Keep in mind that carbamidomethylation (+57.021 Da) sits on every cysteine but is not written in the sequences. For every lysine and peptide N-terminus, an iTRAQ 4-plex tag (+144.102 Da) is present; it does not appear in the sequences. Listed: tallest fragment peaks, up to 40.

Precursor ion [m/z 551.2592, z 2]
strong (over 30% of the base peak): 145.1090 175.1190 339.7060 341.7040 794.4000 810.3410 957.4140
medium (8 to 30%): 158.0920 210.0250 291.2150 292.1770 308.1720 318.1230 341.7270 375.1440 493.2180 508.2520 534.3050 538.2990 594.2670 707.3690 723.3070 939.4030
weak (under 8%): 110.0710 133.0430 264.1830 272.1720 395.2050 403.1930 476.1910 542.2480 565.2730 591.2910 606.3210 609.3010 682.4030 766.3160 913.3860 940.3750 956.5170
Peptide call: FSETTGCR
P(correct): 99%
Modified residues: only the fixed ones | Calculated monoisotopic mass: 1100.5042 Da | Explained intensity: 38% | Bonds covered: 5 of 7 | Protein match: Aspartyl/asparaginyl beta-hydroxylase (Asph, Q8BSY0) | Protein positions: 637-644 | Measured neutral mass: 1100.504 Da | Order not fixed by the main ion series: T5-C7
Interpreted peaks: 175.1190 (y1) | 493.2180 (y4) | 594.2670 (y5) | 723.3070 (y6) | 810.3410 (y7) | 292.1770 (b1) | 508.2520 (b3) | 609.3010 (b4) | 158.0920 (y1-NH3) | 318.1230 (y2-NH3) | 375.1440 (y3-NH3) | 476.1910 (y4-NH3) | 591.2910 (b4-H2O) | 264.1830 (a1) | 133.0430 (immonium C(cam)) | 145.1090 (tag ion)

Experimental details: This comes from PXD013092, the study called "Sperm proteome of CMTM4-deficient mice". In terms of species, the sample is from Mus musculus. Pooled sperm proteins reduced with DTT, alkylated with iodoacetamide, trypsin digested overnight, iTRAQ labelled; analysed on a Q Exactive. Experimental condition: material: sperm; itraq mix: Cmtm4 knockout and wild type. The enzyme used for digestion was trypsin. MS/MS acquired on Q Exactive.